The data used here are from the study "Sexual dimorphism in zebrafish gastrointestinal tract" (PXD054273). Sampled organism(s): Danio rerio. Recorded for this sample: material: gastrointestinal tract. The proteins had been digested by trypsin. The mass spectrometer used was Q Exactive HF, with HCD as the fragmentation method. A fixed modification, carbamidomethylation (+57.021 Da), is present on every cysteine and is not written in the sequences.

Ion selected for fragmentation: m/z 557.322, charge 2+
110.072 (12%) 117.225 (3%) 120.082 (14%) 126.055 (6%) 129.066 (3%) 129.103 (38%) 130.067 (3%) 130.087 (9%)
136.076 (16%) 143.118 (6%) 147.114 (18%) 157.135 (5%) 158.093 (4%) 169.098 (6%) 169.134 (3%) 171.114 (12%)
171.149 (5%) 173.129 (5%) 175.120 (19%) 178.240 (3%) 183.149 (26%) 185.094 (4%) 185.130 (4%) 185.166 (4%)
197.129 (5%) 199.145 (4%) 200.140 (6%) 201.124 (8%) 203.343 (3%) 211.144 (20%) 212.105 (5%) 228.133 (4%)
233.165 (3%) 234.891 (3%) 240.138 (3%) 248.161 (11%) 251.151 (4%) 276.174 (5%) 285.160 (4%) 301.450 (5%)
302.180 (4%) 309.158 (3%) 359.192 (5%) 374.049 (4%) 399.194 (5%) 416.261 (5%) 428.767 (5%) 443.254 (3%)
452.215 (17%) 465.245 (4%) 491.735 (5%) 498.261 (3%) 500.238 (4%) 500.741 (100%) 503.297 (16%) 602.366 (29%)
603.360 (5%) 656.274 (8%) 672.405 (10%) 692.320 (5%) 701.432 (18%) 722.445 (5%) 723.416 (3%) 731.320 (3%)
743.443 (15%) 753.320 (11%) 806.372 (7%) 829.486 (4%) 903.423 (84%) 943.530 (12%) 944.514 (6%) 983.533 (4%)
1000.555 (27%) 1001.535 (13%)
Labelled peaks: 175.120 (y_1 +R); 416.261 (y_3 +LQ); 503.297 (y_4 +S); 602.366 (y_5 +V); 701.432 (y_6 +V); 829.486 (y_7 +Q); 943.530 (y_9 +GG); 1000.555 (y_10 +G); 171.114 (b_2 +IG); 228.133 (b_3 +G); 285.160 (b_4 +G); 158.093 (y_1-NH3); 983.533 (y_10-NH3); 143.118 (a_2); 200.140 (a_3)
Ranked matches:
  IGGGQVVSLQR - 99%
Mods: none
Molecular formula: C47H84N16O15
Calculated monoisotopic mass: 1112.6302 Da
Explained intensity: 22%
Source protein: Metalloendopeptidase (npsn, F1REP3)
Protein positions: 154-164
Species: Danio rerio
Order not fixed by the main ion series: L9-Q10